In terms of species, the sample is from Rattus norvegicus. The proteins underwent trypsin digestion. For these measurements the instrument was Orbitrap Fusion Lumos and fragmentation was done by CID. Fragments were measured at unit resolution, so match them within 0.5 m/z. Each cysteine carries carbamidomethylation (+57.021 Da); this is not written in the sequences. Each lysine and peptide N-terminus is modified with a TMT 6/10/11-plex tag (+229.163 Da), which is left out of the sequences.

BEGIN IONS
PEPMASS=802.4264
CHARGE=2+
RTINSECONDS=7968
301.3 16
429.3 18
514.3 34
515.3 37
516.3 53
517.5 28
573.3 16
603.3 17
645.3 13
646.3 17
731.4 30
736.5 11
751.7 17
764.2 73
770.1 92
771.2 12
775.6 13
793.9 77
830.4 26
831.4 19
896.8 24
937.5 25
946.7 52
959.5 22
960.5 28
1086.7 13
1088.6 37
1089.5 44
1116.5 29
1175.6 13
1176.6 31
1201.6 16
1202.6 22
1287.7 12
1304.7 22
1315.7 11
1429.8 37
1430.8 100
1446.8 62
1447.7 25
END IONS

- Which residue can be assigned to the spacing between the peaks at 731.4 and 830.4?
  The match is valine (V): gap 99.0, residue mass 99.1.

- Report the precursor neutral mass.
  1602.838 Da, the result of (m/z minus 1.00728) times 2.

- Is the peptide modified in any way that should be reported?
  No, none.

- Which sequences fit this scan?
  AQSSGAVEEILDR
Confidence in the match: 99%
Could also be: none

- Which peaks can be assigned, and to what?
  516.3 -> y4+ or b3+; 1088.6 -> y10+; 1429.8 -> b12+; 731.4 -> b6+; 830.4 -> b7+; 959.5 -> b8+; 429.3 -> b2+; 603.3 -> b4+; 301.3 -> b1+; 1201.6 -> b10+; 645.3 -> y5+; 1175.6 -> y11+